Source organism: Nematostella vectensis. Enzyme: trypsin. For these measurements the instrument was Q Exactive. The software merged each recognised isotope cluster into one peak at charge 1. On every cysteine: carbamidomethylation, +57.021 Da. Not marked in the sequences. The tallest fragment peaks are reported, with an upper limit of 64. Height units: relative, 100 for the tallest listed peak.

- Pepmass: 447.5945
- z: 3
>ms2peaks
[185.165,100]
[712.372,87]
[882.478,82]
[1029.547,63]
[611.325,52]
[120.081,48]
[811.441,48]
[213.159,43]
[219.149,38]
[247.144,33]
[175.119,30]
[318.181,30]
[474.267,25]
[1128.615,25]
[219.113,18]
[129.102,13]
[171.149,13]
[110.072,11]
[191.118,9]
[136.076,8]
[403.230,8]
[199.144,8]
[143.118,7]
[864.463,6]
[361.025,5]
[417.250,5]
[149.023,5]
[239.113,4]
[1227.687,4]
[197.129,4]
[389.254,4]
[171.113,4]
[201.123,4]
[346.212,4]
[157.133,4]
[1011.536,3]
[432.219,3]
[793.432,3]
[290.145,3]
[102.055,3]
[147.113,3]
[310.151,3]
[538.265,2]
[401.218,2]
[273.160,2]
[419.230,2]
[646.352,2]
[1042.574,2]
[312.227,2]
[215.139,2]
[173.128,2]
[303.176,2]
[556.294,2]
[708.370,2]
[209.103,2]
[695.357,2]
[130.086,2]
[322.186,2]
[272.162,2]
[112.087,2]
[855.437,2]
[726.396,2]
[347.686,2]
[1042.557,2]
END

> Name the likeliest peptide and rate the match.
IVVFAVTHALDR (secure)

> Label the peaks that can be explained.
y1 = 175.119, y2 = 290.145, y3 = 403.230, y4 = 474.267, y5 = 611.325, y6 = 712.372, y7 = 811.441, y8 = 882.478, y9 = 1029.547, y10 = 1128.615, y11 = 1227.687, b2 = 213.159, b3 = 312.227, y6-H2O(2+) = 347.686, y7-H2O = 793.432, y8-H2O = 864.463, y9-H2O = 1011.536, y10-NH3(2+) = 556.294, a2 = 185.165, int AV-CO = 143.118, int AV = 171.113, int VV-CO = 171.149, int VT-CO = 173.128, int FA-CO = 191.118, int VV = 199.144, int VT = 201.123, int HA = 209.103, int FA = 219.113, int VF-CO = 219.149, int TH = 239.113, int VF = 247.144, int AVT = 272.162, int THA = 310.151, int VFA = 318.181, int HAL = 322.186, int VVF = 346.212, int VVFA = 417.250, int FAVT = 419.230, imm(H) = 110.072, imm(R-NH3) = 112.087, imm(F) = 120.081